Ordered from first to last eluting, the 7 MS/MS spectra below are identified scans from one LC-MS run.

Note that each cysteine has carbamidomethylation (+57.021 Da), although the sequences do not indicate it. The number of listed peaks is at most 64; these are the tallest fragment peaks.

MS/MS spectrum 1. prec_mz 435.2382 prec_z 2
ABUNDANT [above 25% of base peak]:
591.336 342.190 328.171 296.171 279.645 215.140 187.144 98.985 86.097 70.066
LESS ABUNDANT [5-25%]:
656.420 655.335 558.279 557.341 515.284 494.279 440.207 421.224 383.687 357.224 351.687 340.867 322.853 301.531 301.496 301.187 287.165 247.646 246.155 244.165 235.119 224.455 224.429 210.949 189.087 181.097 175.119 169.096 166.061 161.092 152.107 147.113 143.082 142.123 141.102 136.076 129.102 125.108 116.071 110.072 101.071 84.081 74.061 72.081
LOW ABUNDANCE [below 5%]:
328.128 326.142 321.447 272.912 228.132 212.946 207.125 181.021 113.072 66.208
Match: LTPHM(+15.99)VR - 85%; or anything else - 15%
Interpreted peaks: {"a2": 187.144, "y5²⁺": 328.171, "imm L/I": 86.097, "imm P": 70.066, "b2": 215.140, "y4²⁺": 279.645, "y5-CH4SO": 591.336, "y5-CH4SO²⁺": 296.171, "y1": 175.119, "y5": 655.335, "y4": 558.279, "imm V": 72.081, "y4-CH4SO²⁺": 247.646, "y3": 421.224, "y3-CH4SO": 357.224, "imm H": 110.072, "internal-PH": 235.119, "imm T": 74.061, "internal-PH-CO": 207.125}

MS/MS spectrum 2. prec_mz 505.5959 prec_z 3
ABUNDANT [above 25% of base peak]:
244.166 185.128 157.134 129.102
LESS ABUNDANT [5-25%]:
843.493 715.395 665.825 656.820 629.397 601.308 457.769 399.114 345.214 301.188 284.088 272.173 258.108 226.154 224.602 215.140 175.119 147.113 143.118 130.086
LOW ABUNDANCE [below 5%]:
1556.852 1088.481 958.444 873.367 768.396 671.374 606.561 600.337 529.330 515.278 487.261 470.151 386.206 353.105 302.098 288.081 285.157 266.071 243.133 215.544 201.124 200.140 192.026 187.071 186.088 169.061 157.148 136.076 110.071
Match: ALEGDDAKGEAITPK - 99%
Interpreted peaks: {"a2": 157.134, "y2": 244.166, "y1-H2O": 129.102, "b2": 185.128, "y7": 715.395, "y2-H2O": 226.154, "y1": 147.113, "y13-H2O²⁺": 656.820, "y13²⁺": 665.825, "y12²⁺": 601.308, "y3": 345.214, "y1-NH3": 130.086, "y8": 843.493, "internal-IT": 215.140, "internal-EGD-H2O": 284.088, "y9²⁺": 457.769, "internal-GEA": 258.108, "y5": 529.330, "internal-GDD": 288.081, "internal-AKGE": 386.206, "internal-AK": 200.140, "internal-EG-H2O": 169.061, "internal-LE": 243.133, "internal-EG": 187.071, "y10²⁺": 515.278, "internal-EGD": 302.098}

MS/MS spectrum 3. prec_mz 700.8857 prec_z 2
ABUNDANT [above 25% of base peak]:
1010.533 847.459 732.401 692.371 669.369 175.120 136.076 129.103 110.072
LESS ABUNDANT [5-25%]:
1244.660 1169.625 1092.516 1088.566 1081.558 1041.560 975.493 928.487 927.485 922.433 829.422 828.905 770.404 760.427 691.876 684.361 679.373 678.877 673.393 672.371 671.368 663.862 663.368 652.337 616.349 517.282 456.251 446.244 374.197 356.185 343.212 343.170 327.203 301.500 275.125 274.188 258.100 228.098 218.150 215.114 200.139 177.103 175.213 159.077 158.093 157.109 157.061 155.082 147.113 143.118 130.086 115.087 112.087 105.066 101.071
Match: RGVLQDTTGIQRG - 99%
Interpreted peaks: {"p-NH3²⁺": 692.371, "y7": 732.401, "b6": 669.369, "b12²⁺": 663.368, "p-H2O²⁺": 691.876, "b10": 1041.560, "b9": 928.487, "y9": 975.493, "y12": 1244.660, "b6-NH3": 652.337, "imm R-NH3": 112.087, "b11": 1169.625, "y4-NH3": 456.251, "y2-NH3": 215.114, "y3-NH3": 343.170, "y8-H2O": 829.422, "imm Q": 101.071, "y10": 1088.566, "b7": 770.404}
Probable second peptide in the scan: GSSSAYSSNTALVR, 2+, precursor 700.35. Ions: y1 175.120, y2 274.188, y7 760.427, y8 847.459, y9 1010.533, y10 1081.558

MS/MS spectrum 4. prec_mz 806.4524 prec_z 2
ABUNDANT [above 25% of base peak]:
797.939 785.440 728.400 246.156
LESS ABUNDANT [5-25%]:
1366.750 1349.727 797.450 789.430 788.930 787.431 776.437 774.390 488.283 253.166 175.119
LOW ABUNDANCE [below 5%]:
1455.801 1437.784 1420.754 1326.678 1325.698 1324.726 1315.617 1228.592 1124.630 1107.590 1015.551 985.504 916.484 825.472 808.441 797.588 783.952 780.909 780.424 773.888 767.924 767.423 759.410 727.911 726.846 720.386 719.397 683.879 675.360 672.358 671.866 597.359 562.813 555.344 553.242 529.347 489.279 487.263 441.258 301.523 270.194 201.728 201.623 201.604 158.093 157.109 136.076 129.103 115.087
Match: IRGNRVELGEIEAR - 99%
Interpreted peaks: {"p-NH3²⁺": 797.939, "y2": 246.156, "p-H2O²⁺": 797.450, "y1": 175.119, "b12": 1366.750, "y4": 488.283, "y7": 787.431, "b2-NH3": 253.166, "b12-NH3": 1349.727, "y9": 1015.551, "b12²⁺": 683.879, "y1-NH3": 158.093, "b10-NH3": 1107.590, "y12²⁺": 671.866, "y1-H2O": 157.109, "b7": 825.472, "b7-NH3": 808.441, "b4": 441.258, "y12-NH3": 1325.698, "b13-NH3": 1420.754, "b13²⁺": 719.397, "b2": 270.194, "b13": 1437.784, "b10": 1124.630, "y8": 916.484, "b12-NH3²⁺": 675.360, "b10²⁺": 562.813, "b9-H2O²⁺": 489.279, "b5": 597.359}

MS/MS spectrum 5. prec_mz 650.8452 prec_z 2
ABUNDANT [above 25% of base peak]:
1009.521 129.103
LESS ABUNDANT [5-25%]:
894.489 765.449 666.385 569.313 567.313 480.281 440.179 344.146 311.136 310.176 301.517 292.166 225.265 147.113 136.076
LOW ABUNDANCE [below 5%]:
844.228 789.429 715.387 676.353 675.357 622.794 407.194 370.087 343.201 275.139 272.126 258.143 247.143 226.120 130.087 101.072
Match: YKDEVVSGLYK - 99%
Interpreted peaks: {"y1-H2O": 129.103, "y9": 1009.521, "imm Y": 136.076, "y6": 666.385, "y5": 567.313, "y2": 310.176, "b2": 292.166, "y8": 894.489, "y1": 147.113, "y7": 765.449, "y4": 480.281, "internal-DEV": 344.146, "y10²⁺": 569.313, "b3": 407.194, "y1-NH3": 130.087, "b2-NH3": 275.139, "internal-SGL": 258.143}

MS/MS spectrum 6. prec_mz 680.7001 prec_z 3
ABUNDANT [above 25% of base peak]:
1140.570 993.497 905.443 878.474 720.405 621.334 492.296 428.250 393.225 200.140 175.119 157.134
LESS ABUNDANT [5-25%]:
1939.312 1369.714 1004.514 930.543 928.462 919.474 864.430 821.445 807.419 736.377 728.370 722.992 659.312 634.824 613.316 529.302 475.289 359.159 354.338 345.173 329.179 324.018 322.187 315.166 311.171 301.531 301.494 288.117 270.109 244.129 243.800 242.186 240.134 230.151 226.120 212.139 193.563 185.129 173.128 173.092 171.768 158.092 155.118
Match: LAKDTAATKFDGTVEVAFR - 99%
Interpreted peaks: {"y10": 1140.570, "y8": 878.474, "y5": 621.334, "y9": 993.497, "y4": 492.296, "y6": 720.405, "internal-AK": 200.140, "y1": 175.119, "b4": 428.250, "a2": 157.134, "y3": 393.225, "internal-TK": 230.151, "internal-KD": 244.129, "b2": 185.129, "y7": 821.445, "internal-DTA-H2O": 270.109, "internal-AKD": 315.166, "y16²⁺": 864.430, "internal-TK-H2O": 212.139, "internal-DTA": 288.117, "y2": 322.187, "y12": 1369.714, "internal-DTAA": 359.159, "internal-TA": 173.092, "y5²⁺": 311.171, "y17-H2O²⁺": 919.474, "b5": 529.302, "y1-NH3": 158.092}

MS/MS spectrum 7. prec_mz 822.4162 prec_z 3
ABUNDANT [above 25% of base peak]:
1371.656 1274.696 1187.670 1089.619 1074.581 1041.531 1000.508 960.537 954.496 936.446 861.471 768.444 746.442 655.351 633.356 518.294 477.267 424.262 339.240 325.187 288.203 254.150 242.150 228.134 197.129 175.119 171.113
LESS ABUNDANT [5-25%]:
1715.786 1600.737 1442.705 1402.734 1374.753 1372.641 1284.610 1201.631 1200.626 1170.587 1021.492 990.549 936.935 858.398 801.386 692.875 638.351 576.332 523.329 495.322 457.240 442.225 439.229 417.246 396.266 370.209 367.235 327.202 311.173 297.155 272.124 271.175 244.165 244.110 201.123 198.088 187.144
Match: AGVPVGLGVDGTASNESGELHTELR - 99%
Interpreted peaks: {"internal-GVP": 254.150, "b3": 228.134, "y2": 288.203, "b4": 325.187, "y4": 518.294, "y5": 655.351, "y9": 1041.531, "y8": 954.496, "y1": 175.119, "b5": 424.262, "y6": 768.444, "y12": 1371.656, "y18²⁺": 936.446, "y16²⁺": 858.398, "y20²⁺": 1021.492, "y11": 1284.610, "internal-PVGL": 367.235, "y10": 1170.587, "y3": 417.246, "y16": 1715.786, "y2-NH3": 271.175, "y13": 1442.705, "internal-GVD": 272.124, "y15": 1600.737}
Probable second peptide in the scan: VAVGDIVEVDKISTAK, 2+, precursor 822.47. Ions: b2 171.113, b4 327.202, y9 990.549, y10 1089.619, y13 1374.753

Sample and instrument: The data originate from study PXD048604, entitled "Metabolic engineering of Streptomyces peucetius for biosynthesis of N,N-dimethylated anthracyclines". The sample is from Streptomyces peucetius subsp. caesius. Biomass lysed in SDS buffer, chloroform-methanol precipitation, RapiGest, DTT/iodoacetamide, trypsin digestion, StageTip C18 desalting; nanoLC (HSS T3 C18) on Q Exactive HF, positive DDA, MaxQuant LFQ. The protease used was trypsin. Precursors were fragmented using HCD; instrument: Q Exactive HF.